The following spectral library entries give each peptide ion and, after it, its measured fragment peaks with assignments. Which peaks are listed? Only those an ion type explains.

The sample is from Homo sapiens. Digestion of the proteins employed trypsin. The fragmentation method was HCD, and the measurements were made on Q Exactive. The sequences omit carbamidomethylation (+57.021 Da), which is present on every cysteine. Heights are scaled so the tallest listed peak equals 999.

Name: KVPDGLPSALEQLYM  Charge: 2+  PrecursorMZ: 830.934
136.076 999 (Imm-Y) | 150.059 86 (y1) | 228.170 65 (b2) | 238.119 63 (internal-PSA-H2O) | 256.129 116 (internal-PSA) |
270.108 249 (internal-PDG) | 313.121 378 (y2) | 355.195 340 (internal-GLPS) | 369.214 185 (internal-LPSA) | 371.194 97 (internal-LEQ) |
383.192 455 (internal-PDGL) | 480.244 179 (b5-NH3) | 498.253 113 (internal-PSALE) | 554.309 101 (b11^2) | 582.363 177 (a6) |
610.354 281 (b6) | 618.329 70 (b12^2) | 626.312 216 (internal-PSALEQ) | 865.481 305 (b9) | 978.548 373 (b10) |
1107.613 353 (b11) | 1235.664 199 (b12)
Estimated probability: 0.99